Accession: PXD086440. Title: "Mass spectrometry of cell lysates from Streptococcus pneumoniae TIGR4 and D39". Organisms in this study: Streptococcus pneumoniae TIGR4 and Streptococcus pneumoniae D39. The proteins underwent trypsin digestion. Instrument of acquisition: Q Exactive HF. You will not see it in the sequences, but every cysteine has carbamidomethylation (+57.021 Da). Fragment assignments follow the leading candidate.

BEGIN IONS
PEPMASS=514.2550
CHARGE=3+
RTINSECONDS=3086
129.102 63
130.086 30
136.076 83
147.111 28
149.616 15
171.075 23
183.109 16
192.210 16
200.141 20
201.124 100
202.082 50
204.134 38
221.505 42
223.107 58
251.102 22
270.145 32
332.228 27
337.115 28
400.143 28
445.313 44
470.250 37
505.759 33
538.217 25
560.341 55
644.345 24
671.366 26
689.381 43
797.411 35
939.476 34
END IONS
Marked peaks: 129.102 is y1-H2O; 130.086 is y1-NH3; 136.076 is immonium Y; 147.111 is y1; 202.082 is internal SN; 204.134 is y2; 223.107 is internal SY-CO; 251.102 is internal SY; 332.228 is y3; 400.143 is b4-H2O; 445.313 is y4; 505.759 is y9²⁺; 560.341 is y5; 671.366 is y6-H2O; 689.381 is y6; 939.476 is y8
Sequence: ESSNIASYEDLKGK
How sure: 99%
PTMs: none
Monoisotopic mass: 1539.7417 Da
Mass error: +1.0 ppm
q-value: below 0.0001
From protein: Amino acid ABC transporter, amino acid-binding protein/permease protein (SPD_1098, A0A0H2ZPN9)
Species: Streptococcus pneumoniae
Measured neutral mass: 1539.743 Da
Residues whose order the peaks leave open: E1-I5, S7-Y8